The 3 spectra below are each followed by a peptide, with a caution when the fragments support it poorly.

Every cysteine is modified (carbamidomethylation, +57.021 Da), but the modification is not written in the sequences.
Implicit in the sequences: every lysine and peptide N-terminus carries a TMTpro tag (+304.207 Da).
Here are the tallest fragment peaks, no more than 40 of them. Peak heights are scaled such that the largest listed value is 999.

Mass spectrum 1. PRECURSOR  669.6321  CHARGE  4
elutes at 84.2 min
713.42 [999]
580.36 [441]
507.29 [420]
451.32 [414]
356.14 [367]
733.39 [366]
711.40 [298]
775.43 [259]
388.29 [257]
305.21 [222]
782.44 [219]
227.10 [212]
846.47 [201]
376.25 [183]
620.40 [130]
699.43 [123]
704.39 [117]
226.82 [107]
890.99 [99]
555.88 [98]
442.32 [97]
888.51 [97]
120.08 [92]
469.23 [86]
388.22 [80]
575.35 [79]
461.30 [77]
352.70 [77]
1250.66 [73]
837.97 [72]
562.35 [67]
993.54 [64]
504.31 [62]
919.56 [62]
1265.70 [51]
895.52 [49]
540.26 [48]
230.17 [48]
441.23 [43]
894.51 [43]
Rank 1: AMPELFKPEEIAMEK
Match confidence: secure
Peak annotations: 120.08 -> imm F | 227.10 -> internal PE | 305.21 -> intact tag | 356.14 -> internal PEE | 376.25 -> b1 | 451.32 -> y1 | 469.23 -> internal PEEI | 507.29 -> b2 | 540.26 -> internal PEEIA | 562.35 -> y2-H2O | 580.36 -> y2 | 711.40 -> y3 | 713.42 -> b7++ | 733.39 -> b4 | 782.44 -> y4 | 846.47 -> b5 | 890.99 -> b10++ | 895.52 -> y5 | 919.56 -> internal PELFK | 993.54 -> b6 | 1250.66 -> y8

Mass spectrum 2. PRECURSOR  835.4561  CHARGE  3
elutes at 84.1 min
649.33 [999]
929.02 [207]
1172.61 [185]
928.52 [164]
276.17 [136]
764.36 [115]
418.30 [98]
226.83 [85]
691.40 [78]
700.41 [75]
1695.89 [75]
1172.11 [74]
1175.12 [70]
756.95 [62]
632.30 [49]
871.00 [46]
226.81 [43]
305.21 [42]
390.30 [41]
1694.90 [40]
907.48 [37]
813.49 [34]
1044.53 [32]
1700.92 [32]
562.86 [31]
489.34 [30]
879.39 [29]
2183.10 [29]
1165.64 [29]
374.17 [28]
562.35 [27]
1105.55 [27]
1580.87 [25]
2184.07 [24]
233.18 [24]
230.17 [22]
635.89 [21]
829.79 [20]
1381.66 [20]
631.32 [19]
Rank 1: IASDKFELIDDPFETR
Match confidence: favoured
Alternative assignments: IASDKFELLDDPFETR [outside chance]
The sequence fits with Ile and with Leu.
Peak annotations, taking the likeliest candidate: 276.17 -> y2 | 305.21 -> intact tag | 374.17 -> y6-NH3++ | 390.30 -> a1 | 418.30 -> b1 | 489.34 -> b2 | 562.35 -> b5++ | 562.86 -> b5++ isotope | 631.32 -> y5-H2O | 632.30 -> y5-NH3 | 635.89 -> b6++ | 649.33 -> y5 | 691.40 -> b4 | 700.41 -> b7++ | 756.95 -> b8++ | 764.36 -> y6 | 813.49 -> b9++ | 829.79 -> precursor-NH3+++ | 871.00 -> b10++ | 879.39 -> y7 | 907.48 -> y12++ | 928.52 -> b11++ | 929.02 -> b11++ isotope | 1105.55 -> y9 | 1381.66 -> y11

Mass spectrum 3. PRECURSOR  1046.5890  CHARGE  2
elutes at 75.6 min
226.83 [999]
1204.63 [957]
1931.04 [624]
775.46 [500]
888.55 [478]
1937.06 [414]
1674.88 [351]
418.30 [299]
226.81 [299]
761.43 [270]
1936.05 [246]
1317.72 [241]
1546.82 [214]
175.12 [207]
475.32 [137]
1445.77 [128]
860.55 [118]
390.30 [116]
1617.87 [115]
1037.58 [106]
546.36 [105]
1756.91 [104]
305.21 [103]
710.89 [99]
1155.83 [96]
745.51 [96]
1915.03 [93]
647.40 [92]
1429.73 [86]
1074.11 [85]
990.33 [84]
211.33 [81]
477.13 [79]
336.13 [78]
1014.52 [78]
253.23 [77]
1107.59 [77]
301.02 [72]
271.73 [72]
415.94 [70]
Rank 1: LGATQLPTGNYAVVIDR
Match confidence: secure
Peak annotations: 175.12 -> y1 | 305.21 -> intact tag | 390.30 -> a1 | 418.30 -> b1 | 475.32 -> b2 | 546.36 -> b3 | 647.40 -> b4 | 775.46 -> b5 | 860.55 -> a6 | 888.55 -> b6 | 1037.58 -> precursor-H2O++ | 1107.59 -> y10 | 1204.63 -> y11 | 1317.72 -> y12 | 1445.77 -> y13 | 1546.82 -> y14 | 1617.87 -> y15 | 1674.88 -> y16

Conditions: Sample origin: Bdellovibrio bacteriovorus HD100. Protease used: trypsin. MS instrument: Orbitrap Fusion Lumos.